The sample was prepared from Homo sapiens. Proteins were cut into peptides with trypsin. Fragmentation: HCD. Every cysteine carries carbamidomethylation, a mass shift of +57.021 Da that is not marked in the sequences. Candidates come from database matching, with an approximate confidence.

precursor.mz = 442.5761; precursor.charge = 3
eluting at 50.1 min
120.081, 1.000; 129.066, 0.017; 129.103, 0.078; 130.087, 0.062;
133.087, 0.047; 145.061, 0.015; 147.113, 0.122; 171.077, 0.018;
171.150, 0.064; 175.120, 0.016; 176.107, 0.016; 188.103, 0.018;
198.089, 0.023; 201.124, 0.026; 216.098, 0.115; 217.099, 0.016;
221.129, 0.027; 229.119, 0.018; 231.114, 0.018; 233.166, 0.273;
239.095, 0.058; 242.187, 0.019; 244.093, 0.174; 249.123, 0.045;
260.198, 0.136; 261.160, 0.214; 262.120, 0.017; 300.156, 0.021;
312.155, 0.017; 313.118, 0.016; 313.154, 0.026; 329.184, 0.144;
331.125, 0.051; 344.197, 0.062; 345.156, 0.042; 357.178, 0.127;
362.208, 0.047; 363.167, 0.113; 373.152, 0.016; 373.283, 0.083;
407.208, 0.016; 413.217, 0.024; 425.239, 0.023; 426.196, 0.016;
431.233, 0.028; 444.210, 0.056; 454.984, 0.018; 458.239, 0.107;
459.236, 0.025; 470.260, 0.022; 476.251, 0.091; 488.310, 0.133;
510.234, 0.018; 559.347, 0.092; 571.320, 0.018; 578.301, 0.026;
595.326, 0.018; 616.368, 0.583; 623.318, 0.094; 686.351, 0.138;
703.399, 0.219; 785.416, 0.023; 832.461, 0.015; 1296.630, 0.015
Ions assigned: y_1 +K 147.113, y_2 +L 260.198, y_3 +L 373.283, y_4 +D 488.310, y_5 +A 559.347, y_6 +G 616.368, y_7 +S 703.399, b_2 +LF 261.160, b_3 +T 362.208, b_4 +N 476.251, b_5 +F 623.318, y_1-H2O 129.103, y_1-NH3 130.087, y_2-H2O 242.187, y_8-H2O 832.461, b_3-H2O 344.197, b_4-H2O 458.239, a_2 233.166, a_5 595.326, GA internal 129.066, SG internal 145.061, TN-CO internal 188.103, TN-H2O internal 198.089, DL-CO internal 201.124, TN internal 216.098, FT-CO internal 221.129, DL internal 229.119, FT-H2O internal 231.114, GAD internal 244.093, FT internal 249.123, NF internal 262.120, ADL internal 300.156, SGAD internal 331.125, FTN-H2O internal 345.156, GADL internal 357.178, FTN internal 363.167, FTNF internal 510.234, imm F 120.081
Peptide call: LFTNFSGADLLK
Confidence: high
Mods: none
Calculated mass: 1324.7027 Da
Precursor mass error: +2.8 ppm
Matched intensity: 83%
Cleavages seen: 10 of 11
Neutral mass: 1324.706 Da